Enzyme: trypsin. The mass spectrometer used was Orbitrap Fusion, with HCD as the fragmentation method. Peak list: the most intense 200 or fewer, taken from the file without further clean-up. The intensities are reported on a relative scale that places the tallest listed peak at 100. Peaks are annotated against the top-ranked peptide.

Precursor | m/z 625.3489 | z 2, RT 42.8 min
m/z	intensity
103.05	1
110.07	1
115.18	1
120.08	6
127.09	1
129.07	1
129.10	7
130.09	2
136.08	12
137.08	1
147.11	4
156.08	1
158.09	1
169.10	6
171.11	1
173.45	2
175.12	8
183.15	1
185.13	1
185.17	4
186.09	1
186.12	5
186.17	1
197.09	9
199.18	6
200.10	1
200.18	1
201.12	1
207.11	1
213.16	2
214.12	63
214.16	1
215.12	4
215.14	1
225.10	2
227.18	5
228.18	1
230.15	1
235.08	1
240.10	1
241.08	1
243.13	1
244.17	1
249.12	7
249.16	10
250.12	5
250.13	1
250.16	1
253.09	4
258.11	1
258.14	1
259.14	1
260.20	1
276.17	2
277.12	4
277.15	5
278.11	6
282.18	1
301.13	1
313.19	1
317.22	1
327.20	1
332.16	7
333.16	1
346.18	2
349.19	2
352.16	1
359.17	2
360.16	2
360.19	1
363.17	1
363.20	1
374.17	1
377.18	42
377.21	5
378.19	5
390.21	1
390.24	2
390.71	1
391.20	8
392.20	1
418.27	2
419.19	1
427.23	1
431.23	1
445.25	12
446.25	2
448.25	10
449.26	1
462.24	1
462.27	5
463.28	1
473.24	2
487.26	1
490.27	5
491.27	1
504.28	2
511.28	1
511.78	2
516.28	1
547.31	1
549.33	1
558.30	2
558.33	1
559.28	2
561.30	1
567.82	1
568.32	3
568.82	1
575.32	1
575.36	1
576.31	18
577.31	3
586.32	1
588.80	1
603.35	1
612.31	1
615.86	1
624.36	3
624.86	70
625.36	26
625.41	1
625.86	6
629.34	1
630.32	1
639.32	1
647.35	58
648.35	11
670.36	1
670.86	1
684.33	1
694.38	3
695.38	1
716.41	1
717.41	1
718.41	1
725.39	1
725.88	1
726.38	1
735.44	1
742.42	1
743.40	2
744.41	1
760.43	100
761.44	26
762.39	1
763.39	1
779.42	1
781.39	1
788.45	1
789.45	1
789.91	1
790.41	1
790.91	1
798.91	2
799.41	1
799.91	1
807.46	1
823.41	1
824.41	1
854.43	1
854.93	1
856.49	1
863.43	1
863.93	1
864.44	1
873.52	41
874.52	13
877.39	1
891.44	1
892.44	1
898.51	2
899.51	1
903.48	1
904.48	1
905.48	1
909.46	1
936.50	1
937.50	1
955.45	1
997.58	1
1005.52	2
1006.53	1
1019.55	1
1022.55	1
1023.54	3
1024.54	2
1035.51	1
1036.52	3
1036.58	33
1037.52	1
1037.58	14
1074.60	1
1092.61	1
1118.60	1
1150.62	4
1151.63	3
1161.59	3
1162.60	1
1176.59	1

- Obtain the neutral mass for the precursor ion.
  Computed: 1248.683 Da. Method: (m/z − 1.00728) × 2.

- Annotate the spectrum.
  - y1 +R, 175.12
- y2 +T, 276.17
- y3 +T, 377.21
- y4 +A, 448.25
- y5 +Q, 576.31
- y6 +A, 647.35
- y7 +L, 760.43
- y8 +I, 873.52
- y9 +Y, 1036.58
- y10 +N, 1150.62
- b2 +VN, 214.12
- b3 +Y, 377.18
- b4 +I, 490.27
- b5 +L, 603.35
- y1-17, 158.09
- y2-17, 259.14
- y3-17, 360.19
- y4-17, 431.23
- y5-18, 558.30
- y5-17, 559.28
- y6-18, 629.34
- y6-17, 630.32
- y7-18, 742.42
- y7-17, 743.40
- y8-17, 856.49
- y9-17, 1019.55
- b2-17, 197.09
- b3-18, 359.17
- b3-17, 360.16
- b4-17, 473.24
- b5-17, 586.32
- a2, 186.12
- a3, 349.19
- a4, 462.27
- a5, 575.36
- LA internal, 185.13
- IL-28 internal, 199.18
- AQ internal, 200.10
- IL internal, 227.18
- YI-28 internal, 249.16
- NY-28 internal, 250.12
- YI internal, 277.15
- NY internal, 278.11
- LAQ internal, 313.19
- YIL internal, 390.24
- NYI internal, 391.20
- NYIL internal, 504.28
- immonium Y, 136.08
- immonium Y M+1, 137.08
- IL-28 internal M+1, 200.18
- b2 M+1, 215.12
- IL internal M+1, 228.18
- YI-28 internal M+1, 250.16
- b3 M+1, 378.19
- NYI internal M+1, 392.20
- y4 M+1, 449.26
- a4 M+1, 463.28
- b4 M+1, 491.27
- y5 M+1, 577.31
- y6 M+1, 648.35
- y7-17 M+1, 744.41
- y7 M+1, 761.44
- y8 M+1, 874.52
- y9 M+1, 1037.58
- y10 M+1, 1151.63

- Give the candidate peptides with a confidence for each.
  {"VNYILAQATTR": "almost certain, 99%"}